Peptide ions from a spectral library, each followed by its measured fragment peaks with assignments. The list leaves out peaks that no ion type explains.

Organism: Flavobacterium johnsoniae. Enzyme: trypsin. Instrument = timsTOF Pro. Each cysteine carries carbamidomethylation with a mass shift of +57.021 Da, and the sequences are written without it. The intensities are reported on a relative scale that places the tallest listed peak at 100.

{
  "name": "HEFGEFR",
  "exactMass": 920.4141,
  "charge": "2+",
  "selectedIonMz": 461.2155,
  "mz": [239.1160,249.0990,267.1090,305.1590,322.1870,396.1670,452.2120,491.2260,508.2570,600.2430,638.2950,655.3210,729.3010,766.3530,784.3650],
  "y": [3,3,16,3,16,12,4,4,17,7,11,93,3,8,100],
  "label": ["a2","b2-H2O","b2","y2-NH3","y2","b3-H2O","parent-H2O^2+","y4-NH3","y4","b5","y5-NH3","y5","b6-H2O","y6-H2O","y6"]
}
Estimated probability: 0.99

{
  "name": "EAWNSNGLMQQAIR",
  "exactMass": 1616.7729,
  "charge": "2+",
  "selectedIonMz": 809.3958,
  "mz": [288.2020,301.1300,359.2420,369.1520,387.1670,483.2010,487.2960,501.2120,559.2920,560.2430,570.2320,571.2190,588.2420,598.3320,615.3550,685.2580,702.2880,729.3640,741.3010,742.2920,744.8750,746.3980,759.3070,800.3930,844.3900,854.3790,855.3690,859.4830,872.3880,916.5060,1003.4260,1030.5430,1100.5580,1117.5780,1213.6180,1214.6030,1231.6180,1400.6820,1417.7000,1617.7860],
  "y": [12,6,23,11,16,18,44,20,6,7,21,6,19,7,70,9,11,8,30,15,6,100,12,6,9,7,15,20,8,67,6,49,12,55,10,10,36,42,82,94],
  "label": ["y2","WN internal","y3","b3-H2O","b3","b4-H2O","y4","b4","y10^2+","a5","b5-H2O","b5-NH3","b5","y5-NH3","y5","b6-NH3","b6","y6-NH3","b7-H2O","b7-NH3","y13^2+","y6","b7","parent-H2O^2+","a8","b8-H2O","b8-NH3","y7","b8","y8","b9","y9","y10-NH3","y10","y11-H2O","y11-NH3","y11","y12-NH3","y12","parent"]
}
Estimated probability: 0.99